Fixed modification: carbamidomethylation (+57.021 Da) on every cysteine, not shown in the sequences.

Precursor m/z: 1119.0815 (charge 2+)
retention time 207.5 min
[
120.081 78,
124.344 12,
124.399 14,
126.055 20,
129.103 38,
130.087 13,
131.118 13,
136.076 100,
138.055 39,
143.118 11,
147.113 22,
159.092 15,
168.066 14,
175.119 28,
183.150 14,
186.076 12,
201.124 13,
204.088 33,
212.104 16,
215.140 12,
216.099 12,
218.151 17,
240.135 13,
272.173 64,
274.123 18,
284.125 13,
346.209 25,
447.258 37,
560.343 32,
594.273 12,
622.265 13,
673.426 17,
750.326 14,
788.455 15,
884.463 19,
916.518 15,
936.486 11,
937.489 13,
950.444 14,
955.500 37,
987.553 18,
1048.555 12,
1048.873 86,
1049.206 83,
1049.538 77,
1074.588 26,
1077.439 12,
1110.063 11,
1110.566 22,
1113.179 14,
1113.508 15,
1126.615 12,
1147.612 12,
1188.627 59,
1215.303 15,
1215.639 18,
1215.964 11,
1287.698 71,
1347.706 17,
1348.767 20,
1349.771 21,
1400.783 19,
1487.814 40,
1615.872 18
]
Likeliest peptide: LCGSGFQSIVNSAQDILTGAAK
Match probability: 99%
Theoretical neutral mass: 2236.1158 Da | Share of listed intensity explained: 41% | From protein: Putative acetyl transferase (Bmat1, C6L8Q2) | Position in protein: 93-114 | Observed mass: 2236.148 Da | Order taken from the database: L1-C2, G3-F6, G19-A20
Marked peaks:
[
120.081 78 = imm(F),
124.344 12 = ?,
124.399 14 = ?,
126.055 20 = ?,
129.103 38 = y_1-H2O,
130.087 13 = y_1-NH3,
131.118 13 = ?,
136.076 100 = ?,
138.055 39 = ?,
143.118 11 = ?,
147.113 22 = y_1,
159.092 15 = ?,
168.066 14 = ?,
175.119 28 = ?,
183.150 14 = ?,
186.076 12 = ?,
201.124 13 = y_2-NH3,
204.088 33 = ?,
212.104 16 = ?,
215.140 12 = ?,
216.099 12 = ?,
218.151 17 = y_2,
240.135 13 = ?,
272.173 64 = ?,
274.123 18 = b_2,
284.125 13 = ?,
346.209 25 = y_4,
447.258 37 = y_5,
560.343 32 = y_6,
594.273 12 = a_6,
622.265 13 = b_6,
673.426 17 = y_7,
750.326 14 = b_7,
788.455 15 = y_8,
884.463 19 = ?,
916.518 15 = y_9,
936.486 11 = ?,
937.489 13 = ?,
950.444 14 = b_9,
955.500 37 = ?,
987.553 18 = y_10,
1048.555 12 = ?,
1048.873 86 = ?,
1049.206 83 = ?,
1049.538 77 = ?,
1074.588 26 = y_11,
1077.439 12 = ?,
1110.063 11 = precursor-H2O++,
1110.566 22 = precursor-NH3++,
1113.179 14 = ?,
1113.508 15 = ?,
1126.615 12 = ?,
1147.612 12 = ?,
1188.627 59 = y_12,
1215.303 15 = ?,
1215.639 18 = ?,
1215.964 11 = ?,
1287.698 71 = y_13,
1347.706 17 = ?,
1348.767 20 = ?,
1349.771 21 = ?,
1400.783 19 = y_14,
1487.814 40 = y_15,
1615.872 18 = y_16
]

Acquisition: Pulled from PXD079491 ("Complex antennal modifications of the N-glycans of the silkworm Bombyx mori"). Species: Bombyx mori. Sample conditions: extract: HILIC glycopeptide enrichment, trypsin in-solution digest. The protein sample was treated with trypsin for digestion. Which instrument and fragmentation? Q Exactive HF and HCD.